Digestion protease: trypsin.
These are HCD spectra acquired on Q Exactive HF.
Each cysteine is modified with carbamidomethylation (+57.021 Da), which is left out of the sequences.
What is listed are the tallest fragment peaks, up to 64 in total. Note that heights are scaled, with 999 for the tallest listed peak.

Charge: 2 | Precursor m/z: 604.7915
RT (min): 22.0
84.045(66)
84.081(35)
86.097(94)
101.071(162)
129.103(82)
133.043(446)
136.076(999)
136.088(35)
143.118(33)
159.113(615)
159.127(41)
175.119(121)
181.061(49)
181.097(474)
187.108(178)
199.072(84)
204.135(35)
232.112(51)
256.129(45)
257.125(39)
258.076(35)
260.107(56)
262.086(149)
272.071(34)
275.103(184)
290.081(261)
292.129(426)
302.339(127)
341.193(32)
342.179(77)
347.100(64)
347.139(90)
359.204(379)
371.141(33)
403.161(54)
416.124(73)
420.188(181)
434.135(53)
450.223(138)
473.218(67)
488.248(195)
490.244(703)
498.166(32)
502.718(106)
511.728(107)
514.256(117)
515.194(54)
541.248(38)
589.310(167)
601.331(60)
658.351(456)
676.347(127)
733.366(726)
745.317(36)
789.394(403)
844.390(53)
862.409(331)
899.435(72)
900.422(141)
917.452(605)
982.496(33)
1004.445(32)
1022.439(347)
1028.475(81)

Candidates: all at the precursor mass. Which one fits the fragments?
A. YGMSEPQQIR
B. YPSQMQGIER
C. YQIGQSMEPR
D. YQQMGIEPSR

(D)

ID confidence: 0.99
Labelled peaks: imm E-H2O = 84.045; imm L/I = 86.097; imm Q = 101.071; imm Y = 136.076; y1 = 175.119; QM-CO internal = 232.112; QQ internal = 257.125; QM internal = 260.107; b2-NH3 = 275.103; b2 = 292.129; y3-H2O = 341.193; y3-NH3 = 342.179; y3 = 359.204; b3-NH3 = 403.161; b3 = 420.188; y8-H2O^2+ = 450.223; y4 = 488.248; y9-H2O^2+ = 514.256; y5 = 601.331; y6 = 658.351; y7 = 789.394; y8-H2O = 899.435; y8-NH3 = 900.422; y8 = 917.452; y9-NH3 = 1028.475
Likely interfering peptide: SVCEGSVPSMR/2 at m/z 604.77, with b2 = 187.108; b3 = 347.139; y4 = 490.244; y5 = 589.310; y6 = 676.347; y7 = 733.366; y8 = 862.409; y9 = 1022.439